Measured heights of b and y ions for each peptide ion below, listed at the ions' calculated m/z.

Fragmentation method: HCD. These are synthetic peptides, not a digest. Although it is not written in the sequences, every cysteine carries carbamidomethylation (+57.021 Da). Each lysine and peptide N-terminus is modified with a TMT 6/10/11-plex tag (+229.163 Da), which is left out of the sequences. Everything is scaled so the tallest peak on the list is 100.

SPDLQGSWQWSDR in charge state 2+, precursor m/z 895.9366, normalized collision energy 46
175.1190 Th / 91 (y1)
290.1459 Th / 9 (y2)
317.2022 Th / 57 (b1)
377.1779 Th / 11 (y3)
529.2819 Th / 100 (b3)
563.2573 Th / 13 (y4)
642.3660 Th / 17 (b4)
691.3158 Th / 5 (y5)
770.4246 Th / 12 (b5)
827.4460 Th / 12 (b6)
877.3951 Th / 5 (y6)
914.4781 Th / 10 (b7)
964.4272 Th / 3 (y7)
1021.4486 Th / 6 (y8)
1100.5574 Th / 1 (b8)
1149.5072 Th / 2 (y9)
1262.5913 Th / 9 (y10)
1474.6710 Th / 2 (y12)

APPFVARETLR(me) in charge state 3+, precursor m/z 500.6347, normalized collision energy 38
189.1346 Th / 63 (y1)
301.2073 Th / 72 (b1)
302.2187 Th / 12 (y2)
344.7086 Th / 2 (y5²⁺)
380.2272 Th / 3 (y6²⁺)
398.2601 Th / 27 (b2)
403.2664 Th / 15 (y3)
429.7614 Th / 4 (y7²⁺)
484.7976 Th / 9 (b7²⁺)
503.2956 Th / 2 (y8²⁺)
532.3090 Th / 23 (y4)
549.3189 Th / 5 (b8²⁺)
551.8220 Th / 12 (y9²⁺)
599.8427 Th / 19 (b9²⁺)
600.3484 Th / 100 (y10²⁺)
642.3813 Th / 70 (b4)
656.3848 Th / 14 (b10²⁺)
741.4497 Th / 8 (b5)
759.4471 Th / 2 (y6)
812.4868 Th / 2 (b6)
1102.6367 Th / 2 (y9)

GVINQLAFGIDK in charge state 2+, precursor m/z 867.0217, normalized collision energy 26
287.1917 Th / 6 (b1)
376.2757 Th / 100 (y1)
386.2601 Th / 31 (b2)
491.3027 Th / 22 (y2)
499.3441 Th / 28 (b3)
604.3867 Th / 6 (y3)
613.3871 Th / 16 (b4)
661.4082 Th / 34 (y4)
741.4457 Th / 25 (b5)
808.4766 Th / 31 (y5)
854.5297 Th / 34 (b6)
879.5137 Th / 34 (y6)
925.5668 Th / 34 (b7)
992.5978 Th / 16 (y7)
1072.6353 Th / 19 (b8)
1120.6564 Th / 6 (y8)
1129.6567 Th / 6 (b9)
1234.6993 Th / 19 (y9)
1242.7407 Th / 9 (b10)
1347.7833 Th / 12 (y10)
1357.7677 Th / 38 (b11)

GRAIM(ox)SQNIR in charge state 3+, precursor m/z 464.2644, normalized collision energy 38
175.1190 Th / 100 (y1)
222.1500 Th / 33 (b2²⁺)
288.2030 Th / 11 (y2)
402.2459 Th / 22 (y3)
495.2736 Th / 11 (b7²⁺)
530.3045 Th / 33 (y4)
552.2951 Th / 22 (b8²⁺)
552.8008 Th / 56 (y9²⁺)
617.3365 Th / 56 (y5)

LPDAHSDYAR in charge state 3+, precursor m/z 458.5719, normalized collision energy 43
175.1190 Th / 37 (y1)
246.1561 Th / 6 (y2)
343.2543 Th / 71 (b1)
374.6723 Th / 9 (y6²⁺)
382.2186 Th / 2 (b5²⁺)
409.2194 Th / 54 (y3)
425.7346 Th / 1 (b6²⁺)
440.3070 Th / 2 (b2)
483.2481 Th / 5 (b7²⁺)
524.2463 Th / 12 (y4)
555.3340 Th / 100 (b3)
611.2784 Th / 51 (y5)
626.3711 Th / 20 (b4)
748.3373 Th / 5 (y6)
819.3744 Th / 3 (y7)
934.4013 Th / 1 (y8)

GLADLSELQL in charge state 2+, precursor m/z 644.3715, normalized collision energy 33
132.1019 Th / 3 (y1)
260.1605 Th / 16 (y2)
373.2445 Th / 2 (y3)
400.2757 Th / 4 (b2)
471.3128 Th / 6 (b3)
586.3398 Th / 39 (b4)
699.4238 Th / 31 (b5)
786.4559 Th / 22 (b6)
915.4985 Th / 100 (b7)
1028.5825 Th / 25 (b8)
1156.6411 Th / 1 (b9)

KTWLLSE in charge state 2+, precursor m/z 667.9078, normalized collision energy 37
148.0604 Th / 6 (y1)
235.0925 Th / 16 (y2)
348.1765 Th / 2 (y3)
494.3232 Th / 100 (b4²⁺)
550.8652 Th / 40 (b5²⁺)
587.4281 Th / 6 (b1)
594.3813 Th / 12 (b6²⁺)
688.4758 Th / 4 (b2)
874.5551 Th / 6 (b3)
987.6392 Th / 5 (b4)

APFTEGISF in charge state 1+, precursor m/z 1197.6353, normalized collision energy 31
253.1183 Th / 4 (y2)
301.2073 Th / 96 (b1)
398.2601 Th / 10 (b2)
545.3285 Th / 33 (b3)
552.2664 Th / 2 (y5)
646.3762 Th / 36 (b4)
653.3141 Th / 3 (y6)
775.4188 Th / 66 (b5)
832.4402 Th / 100 (b6)
897.4352 Th / 38 (y8)
945.5243 Th / 72 (b7)
1032.5563 Th / 33 (b8)

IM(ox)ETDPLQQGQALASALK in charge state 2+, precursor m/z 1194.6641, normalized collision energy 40
343.2543 Th / 72 (b1)
376.2757 Th / 100 (y1)
489.3598 Th / 47 (y2)
490.2897 Th / 11 (b2)
560.3969 Th / 38 (y3)
619.3323 Th / 11 (b3)
647.4290 Th / 57 (y4)
718.4661 Th / 60 (y5)
720.3799 Th / 6 (b4)
831.5501 Th / 32 (y6)
835.4069 Th / 57 (b5)
902.5872 Th / 30 (y7)
932.4597 Th / 2 (b6)
1030.6458 Th / 11 (y8)
1045.5437 Th / 13 (b7)
1087.6672 Th / 38 (y9)
1173.6023 Th / 13 (b8)
1215.7258 Th / 21 (y10)
1301.6609 Th / 4 (b9)
1343.7844 Th / 11 (y11)
1456.8685 Th / 2 (y12)
1553.9213 Th / 34 (y13)
1668.9482 Th / 4 (y14)

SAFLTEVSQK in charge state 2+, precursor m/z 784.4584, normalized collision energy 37
317.2022 Th / 51 (b1)
376.2757 Th / 61 (y1)
388.2393 Th / 73 (b2)
504.3343 Th / 28 (y2)
517.3082 Th / 2 (y7²⁺)
535.3077 Th / 100 (b3)
591.3663 Th / 75 (y3)
648.3918 Th / 56 (b4)
690.4348 Th / 39 (y4)
749.4395 Th / 34 (b5)
819.4774 Th / 25 (y5)
878.4821 Th / 70 (b6)
920.5250 Th / 45 (y6)
977.5505 Th / 33 (b7)
1033.6091 Th / 23 (y7)
1064.5825 Th / 14 (b8)
1180.6775 Th / 15 (y8)
1192.6411 Th / 7 (b9)
1251.7146 Th / 10 (y9)